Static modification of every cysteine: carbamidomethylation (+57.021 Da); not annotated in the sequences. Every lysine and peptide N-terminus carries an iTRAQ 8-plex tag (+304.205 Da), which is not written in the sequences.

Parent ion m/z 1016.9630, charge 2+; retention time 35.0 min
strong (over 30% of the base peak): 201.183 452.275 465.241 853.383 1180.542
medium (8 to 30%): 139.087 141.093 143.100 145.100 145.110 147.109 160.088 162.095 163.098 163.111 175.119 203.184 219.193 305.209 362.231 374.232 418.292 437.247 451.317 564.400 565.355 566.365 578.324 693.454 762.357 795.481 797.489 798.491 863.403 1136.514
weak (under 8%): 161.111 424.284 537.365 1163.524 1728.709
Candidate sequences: {"CLCDPGYTGPTCATR": "very likely, 90%"}
Theoretical neutral mass: 2031.9119 Da | Precursor error: -0.2 ppm | Explained intensity: 33% | Bond coverage: 6 of 14 | From protein: Tenascin-X (TNXB, P22105) | Protein's organism: Homo sapiens | Order not fixed by the main ion series: C3-D4, P5-Y7, G9-T14
Marked peaks:
mz,ion
1180.542,y11
853.383,b4
465.241,b1
175.119,y1
762.357,y7
437.247,a1
578.324,b2
863.403,y8
1163.524,y11-17

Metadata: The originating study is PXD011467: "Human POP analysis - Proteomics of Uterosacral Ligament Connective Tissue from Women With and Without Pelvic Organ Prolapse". Derived from Homo sapiens. Sample details: material: uterosacral ligament connective tissue. The digestion used trypsin. The spectra were recorded on Q Exactive.